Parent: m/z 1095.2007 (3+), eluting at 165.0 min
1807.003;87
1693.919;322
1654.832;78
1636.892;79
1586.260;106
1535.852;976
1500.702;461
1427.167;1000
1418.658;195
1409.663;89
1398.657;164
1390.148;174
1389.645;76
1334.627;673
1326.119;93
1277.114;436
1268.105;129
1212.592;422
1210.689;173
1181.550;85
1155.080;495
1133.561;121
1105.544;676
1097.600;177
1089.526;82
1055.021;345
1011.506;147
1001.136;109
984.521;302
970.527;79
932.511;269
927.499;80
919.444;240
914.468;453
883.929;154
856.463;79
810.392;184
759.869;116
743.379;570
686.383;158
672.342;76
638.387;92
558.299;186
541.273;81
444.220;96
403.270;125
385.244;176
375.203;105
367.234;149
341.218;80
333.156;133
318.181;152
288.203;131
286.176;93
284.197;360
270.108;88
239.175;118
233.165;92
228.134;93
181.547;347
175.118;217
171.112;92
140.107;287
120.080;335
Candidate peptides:
  IGIFGQDEDVTSK[Propionyl]AFTGREFDELNPSAQR | 0.90
Chemical formula: C143H219N39O50 | Theoretical neutral mass: 3282.5793 Da | Precursor error: +0.3 ppm | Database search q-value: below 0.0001 | Precursor neutral mass: 3282.580 Da | Stretches of unproven order: I1-G2, G17-D21, E22-L23, P25-Q28
Marked peaks:
1807.003;87 [unassigned]
1693.919;322 [unassigned]
1654.832;78 [unassigned]
1636.892;79 [unassigned]
1586.260;106 [unassigned]
1535.852;976 [unassigned]
1500.702;461 [y26++]
1427.167;1000 [y25++]
1418.658;195 [y25-NH3++]
1409.663;89 [unassigned]
1398.657;164 [y24++]
1390.148;174 [y24-NH3++]
1389.645;76 [y24-H2O++]
1334.627;673 [y23++]
1326.119;93 [y23-NH3++]
1277.114;436 [y22++]
1268.105;129 [y22-H2O++]
1212.592;422 [y21++]
1210.689;173 [unassigned]
1181.550;85 [unassigned]
1155.080;495 [y20++]
1133.561;121 [unassigned]
1105.544;676 [y19++]
1097.600;177 [unassigned]
1089.526;82 [precursor-NH3+++]
1055.021;345 [y18++]
1011.506;147 [y17++]
1001.136;109 [unassigned]
984.521;302 [unassigned]
970.527;79 [unassigned]
932.511;269 [unassigned]
927.499;80 [unassigned]
919.444;240 [y16++]
914.468;453 [y8]
883.929;154 [y15++]
856.463;79 [unassigned]
810.392;184 [y14++]
759.869;116 [y13++]
743.379;570 [unassigned]
686.383;158 [unassigned]
672.342;76 [y6]
638.387;92 [unassigned]
558.299;186 [y5]
541.273;81 [y5-NH3]
444.220;96 [y4-NH3]
403.270;125 [unassigned]
385.244;176 [unassigned]
375.203;105 [int GIFG]
367.234;149 [unassigned]
341.218;80 [unassigned]
333.156;133 [int FGQ]
318.181;152 [int GIF]
288.203;131 [unassigned]
286.176;93 [unassigned]
284.197;360 [b3]
270.108;88 [unassigned]
239.175;118 [unassigned]
233.165;92 [unassigned]
228.134;93 [int LN]
181.547;347 [unassigned]
175.118;217 [y1]
171.112;92 [b2]
140.107;287 [unassigned]
120.080;335 [immonium F]

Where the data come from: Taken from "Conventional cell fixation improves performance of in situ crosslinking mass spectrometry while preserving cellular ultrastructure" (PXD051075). The study's record names Escherichia coli and Homo sapiens. Conditions of this sample: strain: A549; material: cells; treatment: no fixation; dose: 1 mM labeling reagent; time: 30 min labeling; medium: Ham's F-12K with 10% FBS. Protease used: trypsin. Recorded with HCD fragmentation (instrument: Orbitrap Eclipse).